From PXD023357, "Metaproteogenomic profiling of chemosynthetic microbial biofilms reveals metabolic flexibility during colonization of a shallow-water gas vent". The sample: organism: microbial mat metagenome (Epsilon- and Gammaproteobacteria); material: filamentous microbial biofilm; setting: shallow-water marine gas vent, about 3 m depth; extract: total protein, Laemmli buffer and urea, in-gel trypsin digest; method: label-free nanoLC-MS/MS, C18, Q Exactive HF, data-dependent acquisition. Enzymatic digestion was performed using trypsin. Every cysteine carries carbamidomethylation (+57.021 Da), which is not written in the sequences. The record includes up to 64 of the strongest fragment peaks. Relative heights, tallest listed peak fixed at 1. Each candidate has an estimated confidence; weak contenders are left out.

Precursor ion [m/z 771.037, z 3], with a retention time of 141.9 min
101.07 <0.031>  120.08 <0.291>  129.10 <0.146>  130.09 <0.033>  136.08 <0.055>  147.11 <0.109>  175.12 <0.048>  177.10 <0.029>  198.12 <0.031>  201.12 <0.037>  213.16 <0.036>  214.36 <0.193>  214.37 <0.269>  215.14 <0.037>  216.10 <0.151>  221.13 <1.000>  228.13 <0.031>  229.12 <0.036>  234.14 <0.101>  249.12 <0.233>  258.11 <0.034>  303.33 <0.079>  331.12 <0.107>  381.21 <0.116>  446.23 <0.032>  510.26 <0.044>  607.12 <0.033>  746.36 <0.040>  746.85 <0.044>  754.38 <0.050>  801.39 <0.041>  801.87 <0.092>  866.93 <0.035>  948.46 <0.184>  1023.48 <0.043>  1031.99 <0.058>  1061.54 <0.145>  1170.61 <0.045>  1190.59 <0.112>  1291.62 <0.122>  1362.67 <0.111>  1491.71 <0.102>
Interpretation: TFNTDLQEATELGHMLEFSK
ID confidence: near certain, 99%
Competing matches: none
Modified residues: none
Measured neutral mass: 2310.089 Da
Peaks accounted for:
- 147.11: y1
- 234.14: y2
- 381.21: y3
- 510.26: y4
- 754.38: y6
- 446.23: y7++
- 948.46: y8
- 1061.54: y9
- 1190.59: y10
- 1291.62: y11
- 1362.67: y12
- 1491.71: y13
- 746.36: y13++
- 866.93: y15++
- 1031.99: y18++
- 249.12: b2
- 129.10: y1-H2O
- 130.09: y1-NH3
- 801.39: y14-H2O++
- 801.87: y14-NH3++
- 1023.48: y18-NH3++
- 221.13: a2
- 201.12: int. DL-CO
- 216.10: int. NT
- 229.12: int. DL
- 258.11: int. QE
- 331.12: int. NTD
- 101.07: Q immonium
- 120.08: F immonium